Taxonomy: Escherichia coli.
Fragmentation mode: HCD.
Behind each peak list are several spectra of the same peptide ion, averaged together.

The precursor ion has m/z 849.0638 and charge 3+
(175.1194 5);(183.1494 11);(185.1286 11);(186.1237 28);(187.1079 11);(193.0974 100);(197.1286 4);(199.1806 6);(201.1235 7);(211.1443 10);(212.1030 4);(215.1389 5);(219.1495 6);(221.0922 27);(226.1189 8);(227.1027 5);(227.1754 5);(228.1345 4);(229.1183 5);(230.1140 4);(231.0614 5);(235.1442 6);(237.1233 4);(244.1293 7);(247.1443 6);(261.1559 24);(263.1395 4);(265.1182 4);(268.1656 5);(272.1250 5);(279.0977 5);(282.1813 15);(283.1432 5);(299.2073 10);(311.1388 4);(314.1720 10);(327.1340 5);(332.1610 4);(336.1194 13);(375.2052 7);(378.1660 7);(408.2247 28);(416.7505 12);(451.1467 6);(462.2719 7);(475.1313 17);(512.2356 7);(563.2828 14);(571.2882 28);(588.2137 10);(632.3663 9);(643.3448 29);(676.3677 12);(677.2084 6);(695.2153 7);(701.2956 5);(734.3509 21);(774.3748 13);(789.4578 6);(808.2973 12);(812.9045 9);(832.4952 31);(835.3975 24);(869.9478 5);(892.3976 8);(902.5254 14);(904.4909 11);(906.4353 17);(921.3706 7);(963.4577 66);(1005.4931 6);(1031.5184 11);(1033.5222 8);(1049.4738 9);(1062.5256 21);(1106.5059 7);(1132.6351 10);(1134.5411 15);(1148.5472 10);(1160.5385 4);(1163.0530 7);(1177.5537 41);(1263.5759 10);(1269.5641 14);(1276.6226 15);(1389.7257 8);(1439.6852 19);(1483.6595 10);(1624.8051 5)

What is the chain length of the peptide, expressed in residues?
21 amino acid residues.

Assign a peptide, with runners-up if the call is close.
NYDDEDILKYVDVGATYYFNK
Estimated probability: 99%

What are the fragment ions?
963.4577 = y_8, 1177.5537 = y_10, 571.2882 = y_4, 408.2247 = y_3, 835.3975 = y_6, 261.1559 = y_2, 1062.5256 = y_9, 734.3509 = y_5, 1439.6852 = y_12, 906.4353 = y_7, 475.1313 = int(DDED), 1134.5411 = y_19²⁺, 1276.6226 = y_11, 1269.5641 = b_10, 314.1720 = int(VDV), 1483.6595 = b_12, 244.1293 = y_2-NH3, 378.1660 = int(YVD), 1106.5059 = b_9, 272.1250 = int(DVG), 228.1345 = int(VGA), 212.1030 = int(GAT-H2O), 230.1140 = int(GAT)

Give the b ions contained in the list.
b9, b10 and b12.